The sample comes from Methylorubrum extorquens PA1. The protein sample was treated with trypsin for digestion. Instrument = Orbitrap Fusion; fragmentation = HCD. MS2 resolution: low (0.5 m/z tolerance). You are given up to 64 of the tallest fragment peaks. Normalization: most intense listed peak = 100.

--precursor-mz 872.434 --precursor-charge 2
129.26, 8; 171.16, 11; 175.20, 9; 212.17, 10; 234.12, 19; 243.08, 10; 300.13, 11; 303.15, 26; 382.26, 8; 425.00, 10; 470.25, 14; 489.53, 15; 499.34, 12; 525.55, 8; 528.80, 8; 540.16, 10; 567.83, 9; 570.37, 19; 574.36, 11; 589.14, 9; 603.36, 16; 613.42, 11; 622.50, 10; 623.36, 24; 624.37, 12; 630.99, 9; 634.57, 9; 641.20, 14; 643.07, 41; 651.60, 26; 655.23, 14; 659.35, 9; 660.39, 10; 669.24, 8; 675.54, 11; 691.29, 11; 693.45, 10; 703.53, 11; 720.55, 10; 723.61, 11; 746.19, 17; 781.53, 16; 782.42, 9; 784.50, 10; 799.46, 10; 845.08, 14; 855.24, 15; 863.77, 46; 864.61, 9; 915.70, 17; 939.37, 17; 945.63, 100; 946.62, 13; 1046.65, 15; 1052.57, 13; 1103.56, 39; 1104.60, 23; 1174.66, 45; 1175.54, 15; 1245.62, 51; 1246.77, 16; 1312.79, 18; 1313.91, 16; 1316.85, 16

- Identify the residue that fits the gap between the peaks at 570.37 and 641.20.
  Observed difference: 70.83. Matching residue: alanine (A). Residue mass: 71.04.

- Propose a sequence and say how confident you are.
  1) GLEQAAAGTPQSQSDKR (prob. 0.99)

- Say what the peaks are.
  y1 175.20
y2 303.15
y6 720.55
y8 945.63
y9 1046.65
y10 1103.56
y11 1174.66
y12 1245.62
y13 1316.85
b2 171.16
b3 300.13
b5 499.34
b6 570.37
b7 641.20
b9 799.46
b9-H2O 781.53
a7 613.42
b7-H2O or y12^2 623.36
p-H2O^2 863.77
y8 iso1 946.62
y10 iso1 1104.60
y11 iso1 1175.54
y12 iso1 1246.77

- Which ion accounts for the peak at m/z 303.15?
  The ion y2 accounts for m/z 303.15: the last 2 residues (KR), charge 1+.